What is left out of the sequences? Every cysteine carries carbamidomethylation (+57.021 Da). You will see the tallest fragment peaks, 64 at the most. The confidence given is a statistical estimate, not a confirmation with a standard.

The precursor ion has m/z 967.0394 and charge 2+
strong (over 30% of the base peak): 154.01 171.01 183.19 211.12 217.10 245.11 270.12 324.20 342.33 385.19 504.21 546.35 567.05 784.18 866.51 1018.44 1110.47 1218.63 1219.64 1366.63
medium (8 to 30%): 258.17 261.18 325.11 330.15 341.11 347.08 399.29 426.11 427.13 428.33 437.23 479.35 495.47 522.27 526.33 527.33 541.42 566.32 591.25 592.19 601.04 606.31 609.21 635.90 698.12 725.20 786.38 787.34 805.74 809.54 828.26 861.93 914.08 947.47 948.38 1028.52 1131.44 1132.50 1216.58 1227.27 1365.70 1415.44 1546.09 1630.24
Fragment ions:
347.08 y(3)+ +AEK
947.47 y(9)+
1018.44 y(10)+ +A
566.32 y(11)++ +L
1218.63 y(12)+ +S
1365.70 y(13)+ +F
245.11 b(2)+ +ML
342.33 b(3)+ +P
258.17 y(2)-H2O+
330.15 y(3)-NH3+
601.04 y(12)-H2O++
324.20 b(3)-H2O+
437.23 b(4)-H2O+
217.10 a(2)+
Candidate peptides:
1) MLPIIFSLAGTILSEAEK [0.90]
Theoretical neutral mass: 1932.0642 Da; Explained intensity: 21%; Bonds covered: 8 of 17; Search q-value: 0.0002; Species: Trichodesmium erythraeum; Residues whose order the peaks leave open: M1-L2, G10-E15, A16-K18

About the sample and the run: The specimen is from Trichodesmium erythraeum IMS101. Sample conditions: strain: IMS101. Proteins were proteolysed with trypsin. Data were collected on Orbitrap Fusion. Low-resolution MS/MS; allow 0.5 m/z on fragment masses.